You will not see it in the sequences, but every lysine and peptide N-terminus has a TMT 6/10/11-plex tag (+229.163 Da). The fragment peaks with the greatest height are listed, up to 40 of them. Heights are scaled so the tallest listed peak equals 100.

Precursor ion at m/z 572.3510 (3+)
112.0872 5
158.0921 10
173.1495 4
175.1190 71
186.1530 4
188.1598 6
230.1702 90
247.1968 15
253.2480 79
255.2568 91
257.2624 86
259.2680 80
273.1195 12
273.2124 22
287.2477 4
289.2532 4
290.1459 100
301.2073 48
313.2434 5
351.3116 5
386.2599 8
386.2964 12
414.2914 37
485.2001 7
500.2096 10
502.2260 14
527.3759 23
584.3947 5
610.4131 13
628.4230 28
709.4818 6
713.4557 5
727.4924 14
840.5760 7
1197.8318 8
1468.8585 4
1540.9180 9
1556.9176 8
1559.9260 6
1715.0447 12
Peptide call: AILTVLKP(ox)DDR
Estimated confidence: fair, 70%
Precursor neutral mass: 1714.031 Da
What each peak is: y1 at 175.12; y2 at 290.15; b1 at 301.21; b2 at 414.29; b3 at 527.38; b4 at 628.42; b5 at 727.49; b6 at 840.58; b7 at 1197.83; b9²⁺ at 713.46; y1-NH3 at 158.09; y2-NH3 at 273.12; y4-H2O at 500.21; b4-H2O at 610.41; b5-H2O at 709.48; a1 at 273.21; a2 at 386.30; precursor at 1715.04; LKP(ox) internal at 584.39; imm(R-NH3) at 112.09; tag ion at 230.17

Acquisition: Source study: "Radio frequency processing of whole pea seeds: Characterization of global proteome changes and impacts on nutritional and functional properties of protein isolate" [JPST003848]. Organism: Lathyrus oleraceus subsp. oleraceus. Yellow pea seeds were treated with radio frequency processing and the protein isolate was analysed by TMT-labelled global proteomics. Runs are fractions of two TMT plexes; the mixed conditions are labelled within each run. Sample details: material: seed protein isolate. The sample was digested using trypsin. Run on Q Exactive.